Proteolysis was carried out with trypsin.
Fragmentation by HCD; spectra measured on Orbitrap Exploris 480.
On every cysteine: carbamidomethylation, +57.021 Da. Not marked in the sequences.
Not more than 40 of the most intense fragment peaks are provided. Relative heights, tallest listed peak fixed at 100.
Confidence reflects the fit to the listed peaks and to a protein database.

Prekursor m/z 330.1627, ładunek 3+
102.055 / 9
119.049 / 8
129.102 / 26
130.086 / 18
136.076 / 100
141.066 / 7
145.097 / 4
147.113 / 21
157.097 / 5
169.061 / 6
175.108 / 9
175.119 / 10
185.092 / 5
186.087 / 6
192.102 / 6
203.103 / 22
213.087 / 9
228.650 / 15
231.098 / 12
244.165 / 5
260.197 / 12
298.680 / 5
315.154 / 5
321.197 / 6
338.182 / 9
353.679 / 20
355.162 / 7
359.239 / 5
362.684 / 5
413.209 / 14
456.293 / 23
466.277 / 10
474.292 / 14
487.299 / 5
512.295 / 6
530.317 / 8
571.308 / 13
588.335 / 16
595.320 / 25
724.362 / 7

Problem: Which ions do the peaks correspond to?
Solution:
- y1, 147.113
- y3, 466.277
- y4, 595.320
- y5, 724.362
- y5^2+, 362.684
- y6^2+, 413.209
- y1-H2O, 129.102
- y1-NH3, 130.086
- y5-H2O^2+, 353.679
- internal-TE-CO, 203.103
- internal-TE-H2O, 213.087
- internal-TE, 231.098
- immonium E, 102.055
- immonium Y, 136.076

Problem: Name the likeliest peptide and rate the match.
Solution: YTEEYRK
Conf.: 0.99

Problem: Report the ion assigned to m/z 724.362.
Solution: mz=724.362; ion=y5; description=the last 5 residues (EEYRK), charge 1+

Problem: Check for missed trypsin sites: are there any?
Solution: Yes; the enzyme missed 1, after R6.

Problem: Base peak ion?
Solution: m/z 136.076 is labelled immonium Y, which refers to the immonium ion of tyrosine.

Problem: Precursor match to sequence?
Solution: The theoretical m/z is 330.1627, which gives an error of +0.1 ppm.